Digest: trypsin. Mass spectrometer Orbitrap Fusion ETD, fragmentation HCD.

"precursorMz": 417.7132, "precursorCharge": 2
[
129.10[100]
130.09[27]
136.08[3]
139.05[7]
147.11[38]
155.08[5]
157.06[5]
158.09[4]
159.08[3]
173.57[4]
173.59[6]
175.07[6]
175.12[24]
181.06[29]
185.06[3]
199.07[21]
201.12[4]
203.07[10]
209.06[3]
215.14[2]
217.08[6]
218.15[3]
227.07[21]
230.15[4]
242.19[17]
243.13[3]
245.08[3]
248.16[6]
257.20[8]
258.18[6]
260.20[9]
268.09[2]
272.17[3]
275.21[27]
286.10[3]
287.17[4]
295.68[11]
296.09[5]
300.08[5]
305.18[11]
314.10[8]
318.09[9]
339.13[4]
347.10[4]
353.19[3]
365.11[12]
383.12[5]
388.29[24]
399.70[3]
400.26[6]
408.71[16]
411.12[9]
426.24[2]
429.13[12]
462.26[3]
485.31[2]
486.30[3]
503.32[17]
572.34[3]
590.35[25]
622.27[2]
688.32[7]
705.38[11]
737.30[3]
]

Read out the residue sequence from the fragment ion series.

The neutral mass is 833.412 Da for the 2+ precursor at m/z 417.7132.

y series, read from the C-terminus, starting from water plus a proton (19.018):
y1 147.11: +128.09 = K
y2 275.21: +128.10 = K
y3 388.29: +113.08 = L/I
y4 503.32: +115.03 = D
y5 590.35: +87.03 = S
y6 705.38: +115.03 = D
Subtract the last y ion from the whole peptide (MH+): 129.04 = E

b ladder, starting at 1.007 for a proton, read from the N-terminus:
b2 245.08: +244.07 = a gap that could be D + E, or M(+15.99) + P
b? 688.32: +443.24 = residues left unassigned
End of the b ladder to MH+ - H2O: 128.09 = K

Matched to EDSDLKK, 833.413 Da calc. The steps do not tell L from I, so the letters chosen there are not shown by the ladders.

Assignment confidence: 98%
Fragment annotation:
129.10  y1-H2O
147.11  y1
275.21  y2
130.09  y1-NH3
590.35  y5
388.29  y3
227.07  b2-H2O
242.19  internal LK
503.32  y4
408.71  prec-H2O 2+
429.13  b4-H2O
705.38  y6
295.68  y5 2+
203.07  internal DS
318.09  internal DSD
257.20  y2-H2O
314.10  b3-H2O
688.32  b6
217.08  a2
175.07  internal DS-CO
258.18  y2-NH3
300.08  internal DSD-H2O
353.19  y6 2+
572.34  y5-H2O
245.08  b2
486.30  y4-NH3
185.06  internal DS-H2O
485.31  y4-H2O